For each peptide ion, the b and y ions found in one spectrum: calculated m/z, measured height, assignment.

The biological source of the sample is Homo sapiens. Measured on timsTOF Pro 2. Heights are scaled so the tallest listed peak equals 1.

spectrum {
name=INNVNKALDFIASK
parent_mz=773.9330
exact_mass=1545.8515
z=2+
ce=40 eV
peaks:
234.145/0.44 [y2],
305.182/0.19 [y3],
342.177/0.40 [b3],
441.246/0.16 [b4],
555.289/0.16 [b5],
565.334/0.20 [y5],
680.361/0.20 [y6],
683.383/0.22 [b6],
754.421/0.34 [b7],
793.445/1.00 [y7],
864.483/0.31 [y8],
867.505/0.18 [b8],
982.532/0.20 [b9],
992.578/0.38 [y9],
1106.620/0.16 [y10],
1129.600/0.26 [b10],
1313.721/0.12 [b12],
1319.732/0.16 [y12]
}

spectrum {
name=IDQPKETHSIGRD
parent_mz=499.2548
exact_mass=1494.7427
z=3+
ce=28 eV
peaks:
229.118/0.22 [b2],
342.675/0.23 [y6++],
347.167/0.20 [y3],
356.187/0.21 [b6++],
357.177/0.18 [b3],
393.199/0.18 [y7++],
460.251/0.15 [y4],
521.767/0.35 [y9++],
547.283/0.34 [y5],
570.294/1.00 [y10++],
684.342/0.13 [y6],
691.837/0.22 [y12++],
711.367/0.13 [b6],
785.390/0.09 [y7],
812.415/0.15 [b7],
914.433/0.30 [y8],
1042.528/0.17 [y9],
1139.580/0.06 [y10]
}

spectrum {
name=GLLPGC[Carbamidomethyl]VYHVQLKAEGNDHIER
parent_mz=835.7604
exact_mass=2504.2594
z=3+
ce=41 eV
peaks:
284.197/0.69 [b3],
485.223/0.22 [y8++],
554.305/0.28 [y4],
641.331/0.60 [y11++],
669.331/0.13 [y5],
697.370/0.53 [b7],
705.360/0.22 [y12++],
754.894/0.77 [y13++],
833.443/0.36 [b15++],
861.953/0.65 [b16++],
904.956/1.00 [y15++],
969.438/0.26 [y8],
976.488/0.59 [b18++],
1034.505/0.70 [y17++],
1040.476/0.46 [y9],
1063.016/0.39 [y18++],
1111.542/0.76 [y19++],
1168.084/0.69 [y20++],
1409.713/0.31 [y12],
1536.836/0.17 [b14]
}

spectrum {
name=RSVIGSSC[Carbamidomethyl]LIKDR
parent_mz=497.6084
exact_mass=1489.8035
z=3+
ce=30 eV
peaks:
290.146/0.39 [y2],
300.677/0.33 [b6++],
343.209/0.32 [b3],
344.193/0.45 [b7++],
402.723/0.37 [y6++],
418.241/0.96 [y3],
446.239/0.75 [y7++],
456.293/0.13 [b4],
489.755/0.55 [y8++],
513.314/0.38 [b5],
531.325/0.53 [y4],
600.346/0.43 [b6],
601.340/0.42 [b11++],
624.342/0.41 [y11++],
644.409/0.46 [y5],
658.853/0.80 [b12++],
687.378/0.62 [b7],
804.440/0.40 [y6],
847.409/0.45 [b8],
891.472/0.32 [y7],
960.493/1.00 [b9],
978.504/0.42 [y8],
1035.525/0.21 [y9],
1073.577/0.28 [b10]
}

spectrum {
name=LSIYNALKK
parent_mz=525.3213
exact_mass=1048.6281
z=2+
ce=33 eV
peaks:
275.208/0.26 [y2],
459.329/0.34 [y4],
573.372/0.66 [y5],
736.435/1.00 [y6],
849.519/0.61 [y7],
903.530/0.19 [b8],
936.551/0.27 [y8]
}

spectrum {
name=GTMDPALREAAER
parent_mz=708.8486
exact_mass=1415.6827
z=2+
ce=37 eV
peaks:
304.162/0.85 [y2],
405.144/0.89 [b4],
446.236/1.00 [y4],
844.464/0.68 [y7],
1242.578/0.28 [b12]
}